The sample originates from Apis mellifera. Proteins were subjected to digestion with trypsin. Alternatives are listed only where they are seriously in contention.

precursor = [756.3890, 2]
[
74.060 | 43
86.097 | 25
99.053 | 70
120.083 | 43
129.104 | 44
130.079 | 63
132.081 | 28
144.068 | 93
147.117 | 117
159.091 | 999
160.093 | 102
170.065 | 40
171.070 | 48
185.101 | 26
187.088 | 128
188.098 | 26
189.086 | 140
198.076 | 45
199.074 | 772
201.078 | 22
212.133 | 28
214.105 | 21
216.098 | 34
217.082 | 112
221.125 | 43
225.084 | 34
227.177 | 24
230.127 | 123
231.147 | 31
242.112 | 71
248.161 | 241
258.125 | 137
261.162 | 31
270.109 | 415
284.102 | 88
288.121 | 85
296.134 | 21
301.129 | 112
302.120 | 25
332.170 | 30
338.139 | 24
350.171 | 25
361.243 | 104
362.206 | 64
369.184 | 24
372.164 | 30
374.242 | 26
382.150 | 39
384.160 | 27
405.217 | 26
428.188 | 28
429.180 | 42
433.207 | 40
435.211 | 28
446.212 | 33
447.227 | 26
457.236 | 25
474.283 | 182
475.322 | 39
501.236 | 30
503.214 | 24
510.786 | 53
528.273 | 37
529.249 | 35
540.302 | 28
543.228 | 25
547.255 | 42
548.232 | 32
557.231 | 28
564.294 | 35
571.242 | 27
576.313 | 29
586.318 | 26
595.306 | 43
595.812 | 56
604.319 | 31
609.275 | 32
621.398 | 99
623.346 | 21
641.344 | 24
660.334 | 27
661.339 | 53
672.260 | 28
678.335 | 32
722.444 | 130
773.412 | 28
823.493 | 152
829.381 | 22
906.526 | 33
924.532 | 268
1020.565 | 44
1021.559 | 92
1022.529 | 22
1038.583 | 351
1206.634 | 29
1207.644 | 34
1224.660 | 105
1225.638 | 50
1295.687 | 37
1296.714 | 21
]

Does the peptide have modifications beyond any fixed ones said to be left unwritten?
Nope.

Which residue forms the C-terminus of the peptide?
That is lysine (K).

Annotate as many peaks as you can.
248.161 = y2 +TK | 361.243 = y3 +L | 621.398 = y5 +FL | 722.444 = y6 +T | 823.493 = y7 +T | 924.532 = y8 +T | 1038.583 = y9 +N | 1224.660 = y10 +W | 1295.687 = y11 +A | 217.082 = b2 +DT | 288.121 = b3 +A | 129.104 = y1-H2O | 906.526 = y8-H2O | 1020.565 = y9-H2O | 1021.559 = y9-NH3 | 510.786 = y9-H2O 2+ | 1207.644 = y10-NH3 | 604.319 = y10-NH3 2+ | 199.074 = b2-H2O | 270.109 = b3-H2O | 672.260 = b6-NH3 | 189.086 = a2 | 216.098 = int NT | 227.177 = int LL | 230.127 = int AW-CO | 258.125 = int AW | 261.162 = int FL | 301.129 = int WN | 350.171 = int TTF | 362.206 = int TFL | 372.164 = int AWN | 374.242 = int FLL | 74.060 = immonium T | 86.097 = immonium L/I | 120.083 = immonium F | 159.091 = immonium W | 160.093 = immonium W 13C

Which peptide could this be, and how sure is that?
DTAWNTTTFLLTK (near certain)

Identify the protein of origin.
L-lactate dehydrogenase A-like 6A (411189, A0A7M7R5B5), residues 10 to 22.

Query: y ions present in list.
y2, y3, y5, y6, y7, y8, y9, y10 and y11.